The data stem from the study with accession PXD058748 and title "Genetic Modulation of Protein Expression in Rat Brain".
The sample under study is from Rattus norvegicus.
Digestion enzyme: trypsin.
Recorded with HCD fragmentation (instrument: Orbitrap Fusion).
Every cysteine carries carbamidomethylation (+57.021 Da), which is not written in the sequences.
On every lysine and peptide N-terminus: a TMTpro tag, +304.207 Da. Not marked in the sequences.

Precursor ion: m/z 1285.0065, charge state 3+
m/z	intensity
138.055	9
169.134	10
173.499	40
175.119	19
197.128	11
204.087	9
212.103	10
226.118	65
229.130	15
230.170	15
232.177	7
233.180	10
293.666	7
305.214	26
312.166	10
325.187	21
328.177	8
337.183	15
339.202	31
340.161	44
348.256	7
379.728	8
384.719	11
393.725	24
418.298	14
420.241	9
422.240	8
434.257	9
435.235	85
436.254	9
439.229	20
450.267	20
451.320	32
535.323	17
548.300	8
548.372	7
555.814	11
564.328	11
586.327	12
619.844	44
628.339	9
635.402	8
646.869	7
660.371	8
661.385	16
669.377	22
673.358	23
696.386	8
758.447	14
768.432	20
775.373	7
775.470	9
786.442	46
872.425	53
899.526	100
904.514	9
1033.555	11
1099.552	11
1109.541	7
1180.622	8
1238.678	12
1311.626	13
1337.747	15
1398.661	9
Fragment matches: 175.12 -> y1 +R | 435.24 -> y3 +PY | 775.37 -> y6 +PQD | 872.43 -> y7 +P | 1099.55 -> y9 +LN | 1311.63 -> y11 +PD | 1398.66 -> y12 +S | 586.33 -> b3 +GSH | 293.67 -> b3^2+ | 673.36 -> b4 +S | 337.18 -> b4^2+ | 786.44 -> b5 +L | 393.73 -> b5^2+ | 899.53 -> b6 +L | 450.27 -> b6^2+ | 555.81 -> b8^2+ +PN | 1238.68 -> b9 +Q | 619.84 -> b9^2+ | 1337.75 -> b10 +V | 669.38 -> b10^2+ | 328.18 -> b4-18^2+ | 768.43 -> b5-18 | 384.72 -> b5-18^2+ | 660.37 -> b10-18^2+ | 758.45 -> a5 | 169.13 -> VP-28 internal | 197.13 -> VP internal | 212.10 -> PN internal | 226.12 -> PQ internal | 325.19 -> LPN internal | 339.20 -> PQL internal | 340.16 -> PNQ internal | 422.24 -> PVPQ internal | 436.25 -> PQLP internal | 439.23 -> PNQV internal | 535.32 -> PVPQL internal | 305.21 -> cleaved tag
Top candidate: GSHSLLPNQVPVPQLPVQSATSPDLNPPQDPYR - high
Monoisotopic mass: 3852.0131 Da
Error: -4.0 ppm
Cleavages seen: 14 of 32
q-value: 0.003
Source protein: Transcription factor 4 (Tcf4, Q62655)
Precursor neutral mass: 3851.998 Da